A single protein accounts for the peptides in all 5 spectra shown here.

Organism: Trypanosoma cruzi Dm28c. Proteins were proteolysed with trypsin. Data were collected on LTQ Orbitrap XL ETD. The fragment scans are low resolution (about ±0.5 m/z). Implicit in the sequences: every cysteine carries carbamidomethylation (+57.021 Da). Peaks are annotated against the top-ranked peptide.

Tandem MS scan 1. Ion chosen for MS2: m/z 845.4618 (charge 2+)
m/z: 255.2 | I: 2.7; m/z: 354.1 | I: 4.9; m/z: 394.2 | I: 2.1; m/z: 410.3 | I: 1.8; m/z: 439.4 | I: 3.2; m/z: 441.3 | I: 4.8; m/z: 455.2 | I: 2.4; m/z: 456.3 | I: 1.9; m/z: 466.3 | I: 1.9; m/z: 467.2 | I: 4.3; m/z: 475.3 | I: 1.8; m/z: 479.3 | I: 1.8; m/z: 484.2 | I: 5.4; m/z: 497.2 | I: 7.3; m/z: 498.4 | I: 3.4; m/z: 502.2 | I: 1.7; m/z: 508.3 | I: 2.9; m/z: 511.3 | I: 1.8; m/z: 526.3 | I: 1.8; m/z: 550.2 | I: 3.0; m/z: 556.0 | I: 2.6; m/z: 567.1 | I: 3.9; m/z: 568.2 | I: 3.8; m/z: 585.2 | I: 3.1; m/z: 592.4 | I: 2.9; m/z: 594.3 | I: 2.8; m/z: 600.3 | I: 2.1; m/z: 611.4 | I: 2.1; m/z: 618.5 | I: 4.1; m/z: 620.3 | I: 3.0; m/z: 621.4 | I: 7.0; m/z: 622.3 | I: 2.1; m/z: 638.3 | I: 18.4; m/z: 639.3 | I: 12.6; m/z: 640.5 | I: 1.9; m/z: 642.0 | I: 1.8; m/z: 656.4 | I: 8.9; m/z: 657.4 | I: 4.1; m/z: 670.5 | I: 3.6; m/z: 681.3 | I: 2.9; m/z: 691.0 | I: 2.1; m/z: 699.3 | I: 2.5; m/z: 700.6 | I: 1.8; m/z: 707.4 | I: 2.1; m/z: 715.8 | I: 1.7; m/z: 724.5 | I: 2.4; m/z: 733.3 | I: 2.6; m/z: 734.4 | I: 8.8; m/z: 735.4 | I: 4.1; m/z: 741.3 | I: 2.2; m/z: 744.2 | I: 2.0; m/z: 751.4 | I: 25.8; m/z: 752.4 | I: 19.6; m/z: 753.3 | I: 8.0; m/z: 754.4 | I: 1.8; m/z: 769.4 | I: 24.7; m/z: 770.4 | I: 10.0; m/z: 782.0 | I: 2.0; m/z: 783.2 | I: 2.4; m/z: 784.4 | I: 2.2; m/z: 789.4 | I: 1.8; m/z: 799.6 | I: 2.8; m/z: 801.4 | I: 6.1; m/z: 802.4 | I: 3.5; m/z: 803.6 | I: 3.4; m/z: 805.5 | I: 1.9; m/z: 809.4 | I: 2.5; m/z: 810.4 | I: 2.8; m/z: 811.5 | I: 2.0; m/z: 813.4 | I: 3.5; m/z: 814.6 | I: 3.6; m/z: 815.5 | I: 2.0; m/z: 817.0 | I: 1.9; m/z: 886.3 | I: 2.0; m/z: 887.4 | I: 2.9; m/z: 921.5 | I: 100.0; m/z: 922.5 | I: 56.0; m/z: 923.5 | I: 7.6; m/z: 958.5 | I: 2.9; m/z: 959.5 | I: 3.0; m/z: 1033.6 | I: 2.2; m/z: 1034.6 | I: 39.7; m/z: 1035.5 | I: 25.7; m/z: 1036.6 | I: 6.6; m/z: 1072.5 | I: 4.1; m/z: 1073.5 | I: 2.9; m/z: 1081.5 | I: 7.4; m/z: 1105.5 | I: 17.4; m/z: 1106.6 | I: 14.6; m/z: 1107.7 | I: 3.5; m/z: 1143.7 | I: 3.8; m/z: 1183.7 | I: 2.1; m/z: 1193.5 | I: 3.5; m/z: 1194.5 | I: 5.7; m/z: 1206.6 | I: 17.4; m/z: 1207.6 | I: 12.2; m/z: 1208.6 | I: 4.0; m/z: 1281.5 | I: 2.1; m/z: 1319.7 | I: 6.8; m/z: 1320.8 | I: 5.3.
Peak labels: 475.3 y5, 921.5 y9, 1034.6 y10, 1105.5 y11, 1206.6 y12, 1319.7 y13, 484.2 b6, 585.2 b7, 656.4 b8, 769.4 b9, 620.3 y6-H2O, 621.4 y6-NH3, 354.1 b5-NH3, 467.2 b6-NH3, 751.4 b9-H2O, 638.3 y6 or b8-H2O, 622.3 y6-NH3 iso1, 657.4 b8 iso1, 770.4 b9 iso1, 922.5 y9 iso1, 1106.6 y11 iso1, 1207.6 y12 iso1, 1320.8 y13 iso1
Proposed peptides: {"GANGALTALPSVYSLAGK": "very strong, 99%"}

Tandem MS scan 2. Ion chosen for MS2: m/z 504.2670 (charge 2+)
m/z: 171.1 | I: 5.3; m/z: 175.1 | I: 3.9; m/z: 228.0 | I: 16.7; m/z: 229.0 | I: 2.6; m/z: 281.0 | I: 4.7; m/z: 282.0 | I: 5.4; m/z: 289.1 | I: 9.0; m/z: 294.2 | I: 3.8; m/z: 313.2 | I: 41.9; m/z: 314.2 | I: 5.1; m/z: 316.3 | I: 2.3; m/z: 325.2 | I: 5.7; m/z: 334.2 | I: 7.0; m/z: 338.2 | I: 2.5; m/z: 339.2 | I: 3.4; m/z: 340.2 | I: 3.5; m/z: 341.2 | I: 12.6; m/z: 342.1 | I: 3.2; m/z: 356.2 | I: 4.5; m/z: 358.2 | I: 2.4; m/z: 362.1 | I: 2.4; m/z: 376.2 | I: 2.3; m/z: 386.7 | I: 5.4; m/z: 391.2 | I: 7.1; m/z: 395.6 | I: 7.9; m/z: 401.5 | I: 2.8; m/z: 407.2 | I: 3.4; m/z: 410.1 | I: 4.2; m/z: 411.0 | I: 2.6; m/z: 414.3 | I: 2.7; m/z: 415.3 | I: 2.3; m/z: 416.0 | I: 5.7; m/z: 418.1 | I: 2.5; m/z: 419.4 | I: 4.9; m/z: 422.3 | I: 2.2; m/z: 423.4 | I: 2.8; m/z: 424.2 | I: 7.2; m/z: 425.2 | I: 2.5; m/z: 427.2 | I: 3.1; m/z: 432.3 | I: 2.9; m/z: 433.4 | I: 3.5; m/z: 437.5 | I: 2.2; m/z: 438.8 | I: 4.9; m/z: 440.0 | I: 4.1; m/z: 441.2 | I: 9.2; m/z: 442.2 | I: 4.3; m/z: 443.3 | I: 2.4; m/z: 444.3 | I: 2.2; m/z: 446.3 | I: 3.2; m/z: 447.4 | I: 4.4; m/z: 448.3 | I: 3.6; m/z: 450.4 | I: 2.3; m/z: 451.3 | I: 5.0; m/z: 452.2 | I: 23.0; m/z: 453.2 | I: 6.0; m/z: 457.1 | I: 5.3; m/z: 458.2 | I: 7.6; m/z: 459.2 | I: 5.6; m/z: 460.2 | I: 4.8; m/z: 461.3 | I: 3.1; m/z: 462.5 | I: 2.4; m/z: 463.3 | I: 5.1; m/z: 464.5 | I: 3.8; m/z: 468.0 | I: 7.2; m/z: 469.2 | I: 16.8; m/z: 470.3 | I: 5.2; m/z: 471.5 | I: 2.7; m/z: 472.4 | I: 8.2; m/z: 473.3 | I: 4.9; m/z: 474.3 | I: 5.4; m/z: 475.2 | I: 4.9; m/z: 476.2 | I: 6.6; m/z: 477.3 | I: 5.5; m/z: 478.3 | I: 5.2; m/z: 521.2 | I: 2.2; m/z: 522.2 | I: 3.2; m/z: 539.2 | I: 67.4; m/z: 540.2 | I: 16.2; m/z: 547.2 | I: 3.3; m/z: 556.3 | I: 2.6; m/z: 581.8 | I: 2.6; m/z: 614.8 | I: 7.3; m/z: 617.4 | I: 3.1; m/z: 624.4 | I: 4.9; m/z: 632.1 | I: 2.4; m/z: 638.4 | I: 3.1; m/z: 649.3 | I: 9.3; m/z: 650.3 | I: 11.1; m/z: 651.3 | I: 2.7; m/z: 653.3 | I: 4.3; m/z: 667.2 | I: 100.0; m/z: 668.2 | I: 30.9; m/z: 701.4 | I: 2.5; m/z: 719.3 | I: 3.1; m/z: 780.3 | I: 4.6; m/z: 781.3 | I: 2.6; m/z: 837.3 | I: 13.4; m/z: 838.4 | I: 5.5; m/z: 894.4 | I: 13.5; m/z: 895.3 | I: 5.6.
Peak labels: 175.1 y1, 289.1 y2, 452.2 y3, 539.2 y4, 667.2 y5, 780.3 y6, 837.3 y7, 894.4 y8, 171.1 b2, 228.0 b3, 341.2 b4, 469.2 b5, 556.3 b6, 719.3 b7, 649.3 y5-H2O, 650.3 y5-NH3, 313.2 a4, 441.2 a5, 453.2 y3 iso1, 470.3 b5 iso1, 540.2 y4 iso1, 651.3 y5-NH3 iso1, 668.2 y5 iso1, 781.3 y6 iso1, 838.4 y7 iso1, 895.3 y8 iso1
Proposed peptides: {"LGGIQSYNR": "very strong, 99%"}

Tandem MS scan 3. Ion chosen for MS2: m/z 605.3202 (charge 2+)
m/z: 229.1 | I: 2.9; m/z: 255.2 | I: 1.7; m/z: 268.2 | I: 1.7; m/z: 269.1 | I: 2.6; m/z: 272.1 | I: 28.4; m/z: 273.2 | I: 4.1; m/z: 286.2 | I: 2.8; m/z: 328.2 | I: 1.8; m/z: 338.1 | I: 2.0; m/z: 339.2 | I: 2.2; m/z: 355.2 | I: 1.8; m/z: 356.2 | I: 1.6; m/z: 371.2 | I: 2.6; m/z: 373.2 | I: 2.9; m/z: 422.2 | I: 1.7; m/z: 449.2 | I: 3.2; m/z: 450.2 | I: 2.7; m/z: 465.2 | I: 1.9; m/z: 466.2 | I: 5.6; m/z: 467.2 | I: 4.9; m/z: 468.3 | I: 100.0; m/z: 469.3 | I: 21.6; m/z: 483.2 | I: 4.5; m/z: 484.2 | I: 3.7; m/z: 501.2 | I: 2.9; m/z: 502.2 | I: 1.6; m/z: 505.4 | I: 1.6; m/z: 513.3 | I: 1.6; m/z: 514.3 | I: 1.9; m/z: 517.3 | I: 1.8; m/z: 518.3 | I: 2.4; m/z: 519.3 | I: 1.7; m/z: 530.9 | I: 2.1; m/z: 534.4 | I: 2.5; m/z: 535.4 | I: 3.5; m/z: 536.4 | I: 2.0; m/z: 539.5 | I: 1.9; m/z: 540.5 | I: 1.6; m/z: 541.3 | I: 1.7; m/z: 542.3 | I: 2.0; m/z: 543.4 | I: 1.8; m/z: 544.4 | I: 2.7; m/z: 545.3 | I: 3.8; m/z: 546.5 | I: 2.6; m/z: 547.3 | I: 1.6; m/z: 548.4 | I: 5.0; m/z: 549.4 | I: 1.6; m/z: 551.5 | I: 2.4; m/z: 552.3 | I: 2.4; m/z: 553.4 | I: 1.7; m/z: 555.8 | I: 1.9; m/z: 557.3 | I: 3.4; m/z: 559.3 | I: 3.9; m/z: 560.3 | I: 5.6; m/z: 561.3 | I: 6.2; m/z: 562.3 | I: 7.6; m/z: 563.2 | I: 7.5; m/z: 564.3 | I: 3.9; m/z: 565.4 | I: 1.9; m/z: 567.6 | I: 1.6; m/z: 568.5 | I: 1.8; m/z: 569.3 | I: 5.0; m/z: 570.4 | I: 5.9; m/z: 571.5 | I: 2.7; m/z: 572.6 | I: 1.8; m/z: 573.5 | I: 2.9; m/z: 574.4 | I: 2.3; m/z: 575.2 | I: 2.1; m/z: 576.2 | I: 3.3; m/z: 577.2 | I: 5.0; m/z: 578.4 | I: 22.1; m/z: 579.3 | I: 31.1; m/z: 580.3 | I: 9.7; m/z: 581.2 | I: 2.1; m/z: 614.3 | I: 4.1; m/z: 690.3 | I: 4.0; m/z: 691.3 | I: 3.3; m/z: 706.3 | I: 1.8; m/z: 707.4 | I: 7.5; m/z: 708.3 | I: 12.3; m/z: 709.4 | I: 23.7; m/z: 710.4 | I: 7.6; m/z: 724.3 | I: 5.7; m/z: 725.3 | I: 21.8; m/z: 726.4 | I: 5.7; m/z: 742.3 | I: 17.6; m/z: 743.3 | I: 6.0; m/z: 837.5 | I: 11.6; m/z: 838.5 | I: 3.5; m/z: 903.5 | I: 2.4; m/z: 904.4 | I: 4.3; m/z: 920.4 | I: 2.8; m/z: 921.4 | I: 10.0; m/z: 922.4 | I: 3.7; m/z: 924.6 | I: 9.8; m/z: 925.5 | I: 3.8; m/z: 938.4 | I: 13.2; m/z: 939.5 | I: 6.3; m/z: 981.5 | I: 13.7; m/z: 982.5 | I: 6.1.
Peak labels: 272.1 y2, 371.2 y3, 468.3 y4, 709.4 y6, 837.5 y7, 924.6 y8, 981.5 y9, 229.1 b2, 286.2 b3, 373.2 b4, 501.2 b5, 614.3 b6, 742.3 b7, 938.4 b9, 579.3 y5-NH3, 269.1 b3-NH3, 483.2 b5-H2O, 724.3 b7-H2O, 725.3 b7-NH3, 920.4 b9-H2O, 921.4 b9-NH3, 469.3 y4 iso1, 580.3 y5-NH3 iso1, 710.4 y6 iso1, 726.4 b7-NH3 iso1, 743.3 b7 iso1, 838.5 y7 iso1, 922.4 b9-NH3 iso1, 925.5 y8 iso1, 939.5 b9 iso1, 982.5 y9 iso1
Proposed peptides: {"NNGSQLQPVPR": "very strong, 99%"}

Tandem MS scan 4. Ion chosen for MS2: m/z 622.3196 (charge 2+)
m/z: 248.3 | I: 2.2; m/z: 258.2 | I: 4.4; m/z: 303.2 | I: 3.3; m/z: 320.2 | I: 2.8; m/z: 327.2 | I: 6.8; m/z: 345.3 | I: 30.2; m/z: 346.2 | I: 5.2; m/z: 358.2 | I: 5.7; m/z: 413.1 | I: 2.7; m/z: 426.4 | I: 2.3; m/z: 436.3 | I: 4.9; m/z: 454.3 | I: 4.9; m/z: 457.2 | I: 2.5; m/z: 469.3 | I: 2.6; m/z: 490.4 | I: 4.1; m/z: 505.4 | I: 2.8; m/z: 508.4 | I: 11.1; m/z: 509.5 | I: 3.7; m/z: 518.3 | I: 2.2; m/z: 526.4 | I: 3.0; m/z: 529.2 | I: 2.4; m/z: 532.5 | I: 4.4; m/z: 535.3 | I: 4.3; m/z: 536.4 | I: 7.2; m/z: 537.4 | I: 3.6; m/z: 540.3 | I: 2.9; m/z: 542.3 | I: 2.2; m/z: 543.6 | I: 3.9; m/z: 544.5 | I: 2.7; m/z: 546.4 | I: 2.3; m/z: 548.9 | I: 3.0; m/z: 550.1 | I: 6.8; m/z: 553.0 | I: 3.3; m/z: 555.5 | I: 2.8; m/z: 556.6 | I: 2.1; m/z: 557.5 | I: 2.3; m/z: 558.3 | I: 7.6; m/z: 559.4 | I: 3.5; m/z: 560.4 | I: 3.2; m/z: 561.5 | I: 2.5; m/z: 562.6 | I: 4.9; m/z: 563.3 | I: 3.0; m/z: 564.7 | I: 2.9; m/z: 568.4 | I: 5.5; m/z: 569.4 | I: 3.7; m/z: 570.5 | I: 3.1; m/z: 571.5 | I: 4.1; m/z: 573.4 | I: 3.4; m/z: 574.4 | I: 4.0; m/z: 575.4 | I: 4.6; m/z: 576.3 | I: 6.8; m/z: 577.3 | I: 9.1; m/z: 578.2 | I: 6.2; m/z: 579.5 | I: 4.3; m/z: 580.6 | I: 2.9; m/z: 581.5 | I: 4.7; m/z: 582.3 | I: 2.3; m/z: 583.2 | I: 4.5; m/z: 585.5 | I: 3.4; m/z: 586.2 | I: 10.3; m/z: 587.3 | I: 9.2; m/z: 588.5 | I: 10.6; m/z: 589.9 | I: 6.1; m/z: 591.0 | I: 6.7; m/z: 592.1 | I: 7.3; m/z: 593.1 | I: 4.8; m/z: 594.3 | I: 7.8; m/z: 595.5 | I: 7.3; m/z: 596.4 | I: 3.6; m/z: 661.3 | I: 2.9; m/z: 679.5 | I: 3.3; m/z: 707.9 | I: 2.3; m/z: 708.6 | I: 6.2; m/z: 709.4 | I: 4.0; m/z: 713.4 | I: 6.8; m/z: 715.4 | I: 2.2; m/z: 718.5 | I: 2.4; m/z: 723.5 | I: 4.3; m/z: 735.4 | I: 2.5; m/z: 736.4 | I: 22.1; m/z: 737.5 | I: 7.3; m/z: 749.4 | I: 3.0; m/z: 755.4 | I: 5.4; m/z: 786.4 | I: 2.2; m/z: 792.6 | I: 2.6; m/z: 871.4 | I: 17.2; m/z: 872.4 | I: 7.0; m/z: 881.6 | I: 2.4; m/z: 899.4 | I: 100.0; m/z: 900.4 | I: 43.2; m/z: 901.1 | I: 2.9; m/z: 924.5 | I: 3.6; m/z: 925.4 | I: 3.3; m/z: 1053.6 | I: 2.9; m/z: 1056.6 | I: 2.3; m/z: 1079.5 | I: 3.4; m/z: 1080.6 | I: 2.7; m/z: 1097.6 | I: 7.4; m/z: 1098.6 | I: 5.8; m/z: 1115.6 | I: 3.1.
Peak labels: 248.3 y2, 345.3 y3, 508.4 y4, 924.5 y8, 320.2 b2, 536.4 b4, 736.4 b6, 899.4 b7, 1097.6 b9, 327.2 y3-H2O, 303.2 b2-NH3, 518.3 b4-H2O, 718.5 b6-H2O, 881.6 b7-H2O, 1079.5 b9-H2O, 871.4 a7, 509.5 y4 iso1, 737.5 b6 iso1, 900.4 b7 iso1, 1098.6 b9 iso1
Proposed peptides: {"YRSESLYPTK": "very strong, 98%"}

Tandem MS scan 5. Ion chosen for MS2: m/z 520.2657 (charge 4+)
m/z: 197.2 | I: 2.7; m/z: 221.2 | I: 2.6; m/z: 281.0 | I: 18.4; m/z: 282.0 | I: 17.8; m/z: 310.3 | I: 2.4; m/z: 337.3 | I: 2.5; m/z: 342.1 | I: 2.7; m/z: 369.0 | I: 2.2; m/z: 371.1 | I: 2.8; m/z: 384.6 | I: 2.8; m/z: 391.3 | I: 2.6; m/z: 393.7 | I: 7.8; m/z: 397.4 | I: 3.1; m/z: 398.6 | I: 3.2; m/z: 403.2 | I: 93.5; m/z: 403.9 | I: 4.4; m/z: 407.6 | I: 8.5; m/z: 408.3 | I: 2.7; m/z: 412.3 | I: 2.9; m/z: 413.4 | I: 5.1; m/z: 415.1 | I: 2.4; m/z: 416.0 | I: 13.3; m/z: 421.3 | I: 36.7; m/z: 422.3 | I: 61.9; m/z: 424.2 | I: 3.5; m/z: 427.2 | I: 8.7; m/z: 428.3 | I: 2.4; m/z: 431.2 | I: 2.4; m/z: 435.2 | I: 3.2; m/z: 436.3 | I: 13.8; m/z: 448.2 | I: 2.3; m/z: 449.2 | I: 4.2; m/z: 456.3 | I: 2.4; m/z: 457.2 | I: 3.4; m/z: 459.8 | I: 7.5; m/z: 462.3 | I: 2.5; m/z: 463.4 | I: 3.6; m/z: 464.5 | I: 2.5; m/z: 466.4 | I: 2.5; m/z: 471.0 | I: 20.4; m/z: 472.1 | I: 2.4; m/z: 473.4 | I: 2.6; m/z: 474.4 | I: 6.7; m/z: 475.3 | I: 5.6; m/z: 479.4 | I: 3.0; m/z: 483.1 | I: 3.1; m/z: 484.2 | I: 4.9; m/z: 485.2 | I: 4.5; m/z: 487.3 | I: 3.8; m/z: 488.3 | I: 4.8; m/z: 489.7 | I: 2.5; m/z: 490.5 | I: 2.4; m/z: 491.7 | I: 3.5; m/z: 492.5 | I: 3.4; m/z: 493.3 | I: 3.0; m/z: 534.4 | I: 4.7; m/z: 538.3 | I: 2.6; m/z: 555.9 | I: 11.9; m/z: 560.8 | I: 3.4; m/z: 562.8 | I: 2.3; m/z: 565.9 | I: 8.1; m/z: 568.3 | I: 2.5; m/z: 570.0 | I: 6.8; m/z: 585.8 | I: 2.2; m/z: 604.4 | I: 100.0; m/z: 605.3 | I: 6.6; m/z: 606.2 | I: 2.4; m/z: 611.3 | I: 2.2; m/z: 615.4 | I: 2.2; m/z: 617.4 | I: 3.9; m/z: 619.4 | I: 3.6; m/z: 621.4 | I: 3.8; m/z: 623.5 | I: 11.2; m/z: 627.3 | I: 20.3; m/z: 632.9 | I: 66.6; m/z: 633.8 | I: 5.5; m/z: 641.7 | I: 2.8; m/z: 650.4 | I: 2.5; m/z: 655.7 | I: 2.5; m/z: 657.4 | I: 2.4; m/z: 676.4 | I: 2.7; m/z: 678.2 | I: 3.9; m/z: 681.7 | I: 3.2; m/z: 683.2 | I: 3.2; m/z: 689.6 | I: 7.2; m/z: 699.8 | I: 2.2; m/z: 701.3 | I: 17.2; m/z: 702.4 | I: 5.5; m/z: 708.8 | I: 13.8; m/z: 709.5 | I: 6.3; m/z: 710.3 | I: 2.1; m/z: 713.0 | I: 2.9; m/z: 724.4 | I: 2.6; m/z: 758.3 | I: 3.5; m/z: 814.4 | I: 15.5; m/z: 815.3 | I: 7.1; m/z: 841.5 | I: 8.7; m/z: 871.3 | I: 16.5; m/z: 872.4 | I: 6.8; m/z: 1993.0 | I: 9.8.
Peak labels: 369.0 y3, 456.3 y4, 657.4 y7, 841.5 y9, 421.3 y9++, 471.0 y10++, 555.9 y12++, 604.4 y13++, 403.2 y13+++, 632.9 y14++, 422.3 y14+++, 689.6 y15++, 538.3 b5, 701.3 b6, 814.4 b7, 407.6 b7++, 871.3 b8, 436.3 b8++, 534.4 b10++, 619.4 b12++, 683.2 b6-H2O, 427.2 b8-H2O++, 310.3 a3, 702.4 b6 iso1, 815.3 b7 iso1, 872.4 b8 iso1
Proposed peptides: {"EHASLYLGPVAVPSSGGSGHR": "very strong, 99%"}

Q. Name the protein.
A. Uncharacterized protein (TCDM_08028, V5BD50).

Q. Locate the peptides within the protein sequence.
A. EHASLYLGPVAVPSSGGSGHR (120-140), GANGALTALPSVYSLAGK (144-161), LGGIQSYNR (248-256), NNGSQLQPVPR (257-267), YRSESLYPTK (268-277).

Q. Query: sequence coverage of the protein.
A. A total of 69 of 513 residues (13%).